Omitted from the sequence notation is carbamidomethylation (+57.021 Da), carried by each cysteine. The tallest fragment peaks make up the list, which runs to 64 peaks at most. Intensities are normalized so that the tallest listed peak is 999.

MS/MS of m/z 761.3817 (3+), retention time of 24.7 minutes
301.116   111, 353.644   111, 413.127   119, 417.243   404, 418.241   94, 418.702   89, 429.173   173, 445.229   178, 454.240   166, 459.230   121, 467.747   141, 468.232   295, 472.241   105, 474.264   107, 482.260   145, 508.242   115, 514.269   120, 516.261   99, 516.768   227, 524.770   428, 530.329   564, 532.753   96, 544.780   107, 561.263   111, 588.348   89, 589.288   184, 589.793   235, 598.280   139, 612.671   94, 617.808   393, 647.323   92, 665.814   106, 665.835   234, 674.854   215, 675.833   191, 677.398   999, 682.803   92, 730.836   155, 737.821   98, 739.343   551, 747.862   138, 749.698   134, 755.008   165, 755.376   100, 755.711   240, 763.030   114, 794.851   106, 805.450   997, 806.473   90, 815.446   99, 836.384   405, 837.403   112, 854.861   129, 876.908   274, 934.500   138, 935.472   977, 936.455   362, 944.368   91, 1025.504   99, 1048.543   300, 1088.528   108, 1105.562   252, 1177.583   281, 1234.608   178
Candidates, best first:
- GKLFDSTIADEGTWTLEDRK - 60%
- anything else - 40%
Measured neutral mass: 2281.123 Da
Matched peaks: 418.241 is y3, 516.261 is b10-17^2+, 524.770 is b10^2+, 544.780 is y9-17^2+, 589.288 is b11^2+, 589.793 is b11^2+ iso1, 617.808 is b12^2+, 755.376 is p-18^3+, 755.711 is p-17^3+, 1048.543 is b10, 1088.528 is y9-17, 1105.562 is y9, 1177.583 is b11, 1234.608 is b12

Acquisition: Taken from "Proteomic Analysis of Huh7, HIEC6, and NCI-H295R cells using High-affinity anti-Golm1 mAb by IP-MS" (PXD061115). Organism: Homo sapiens. Conditions of this sample: strain: NCI-H295R; treatment: anti-Golm1 (GP73) antibody pull-down; extract: immunoprecipitation. Peptides were generated by digestion with trypsin. The measurements were made on Bruker Daltonics timsTOF series.